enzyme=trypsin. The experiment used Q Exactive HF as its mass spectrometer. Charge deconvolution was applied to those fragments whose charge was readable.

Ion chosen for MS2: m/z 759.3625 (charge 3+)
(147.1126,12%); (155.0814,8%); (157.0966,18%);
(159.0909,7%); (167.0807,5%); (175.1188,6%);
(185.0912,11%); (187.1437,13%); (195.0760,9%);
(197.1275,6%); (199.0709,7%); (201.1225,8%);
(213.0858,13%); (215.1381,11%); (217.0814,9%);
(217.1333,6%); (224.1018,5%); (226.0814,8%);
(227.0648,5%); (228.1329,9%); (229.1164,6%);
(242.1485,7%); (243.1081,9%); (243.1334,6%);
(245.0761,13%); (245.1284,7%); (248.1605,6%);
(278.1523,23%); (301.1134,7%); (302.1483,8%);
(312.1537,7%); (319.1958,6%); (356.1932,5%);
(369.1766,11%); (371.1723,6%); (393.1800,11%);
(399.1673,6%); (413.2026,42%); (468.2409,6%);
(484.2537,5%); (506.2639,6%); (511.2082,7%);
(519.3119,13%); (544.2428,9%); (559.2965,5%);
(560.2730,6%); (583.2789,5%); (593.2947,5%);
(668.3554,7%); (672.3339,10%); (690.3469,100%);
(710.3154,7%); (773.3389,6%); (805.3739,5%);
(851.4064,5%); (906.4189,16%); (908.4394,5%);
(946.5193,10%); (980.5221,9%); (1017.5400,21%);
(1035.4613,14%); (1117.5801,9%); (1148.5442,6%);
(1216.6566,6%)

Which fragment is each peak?
y1	147.11
y2	278.15
y3	393.18
y4	506.26
y5	593.29
y6	690.35
y7	805.37
y8	906.42
y9	1035.46
y10	1148.54
b2	245.08
b7	773.34
y6-H2O	672.33
b2-H2O	227.06
b5-H2O	511.21
a2	217.08
internal GPF	302.15
internal LNQ	356.19
internal DPSL	413.20
internal PSLDM	544.24

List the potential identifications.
{"EDLNGPFLNQLETDPSLDMK": "99%"}

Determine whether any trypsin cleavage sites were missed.
Missed sites: 0.

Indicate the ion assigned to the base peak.
For m/z 690.3469, the assignment is y6: the last 6 residues (PSLDMK), charge 1+.

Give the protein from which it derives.
Serine/arginine repetitive matrix protein 2 (SRRM2, Q9UQ35), residues 1353 to 1372.

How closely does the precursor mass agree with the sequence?
Theoretical m/z 759.3632; mass error -0.9 ppm.